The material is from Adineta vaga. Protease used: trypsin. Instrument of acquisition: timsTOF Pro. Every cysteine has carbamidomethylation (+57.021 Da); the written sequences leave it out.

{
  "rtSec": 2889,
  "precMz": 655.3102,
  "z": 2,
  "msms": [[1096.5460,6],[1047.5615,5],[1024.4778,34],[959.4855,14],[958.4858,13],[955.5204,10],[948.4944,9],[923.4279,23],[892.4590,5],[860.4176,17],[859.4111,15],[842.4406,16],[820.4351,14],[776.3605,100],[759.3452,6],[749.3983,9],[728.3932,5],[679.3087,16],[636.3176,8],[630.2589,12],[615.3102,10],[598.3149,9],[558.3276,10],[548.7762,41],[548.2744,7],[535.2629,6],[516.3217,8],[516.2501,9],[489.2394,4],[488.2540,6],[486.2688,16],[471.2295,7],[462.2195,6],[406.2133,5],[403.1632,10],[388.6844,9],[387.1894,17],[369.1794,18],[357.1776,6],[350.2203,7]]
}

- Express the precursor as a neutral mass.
  Subtract 1.00728 from the m/z and multiply the result by 2: 1308.606 Da.

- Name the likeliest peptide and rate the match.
  DGITFPSGEMQK
Conf.: secure, 99%

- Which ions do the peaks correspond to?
  369.1794	b4-H2O
387.1894	b4
388.6844	y7^2
406.2133	y3
462.2195	y8^2
516.2501	b5-H2O
630.2589	int(PSGEMQ)
679.3087	y6
776.3605	y7
923.4279	y8
1024.4778	y9

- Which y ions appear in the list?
  y3, y6, y7, y8 and y9.

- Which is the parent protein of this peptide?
  Fatty acid synthase (EDS130_LOCUS17686, A0A814KV93, Adineta ricciae), residues 283 to 294; it is shared, with other genes numbering 2.

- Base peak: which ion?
  That's y7 at m/z 776.3605, in other words the last 7 residues (PSGEMQK), charge 1+.

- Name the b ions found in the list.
  b4.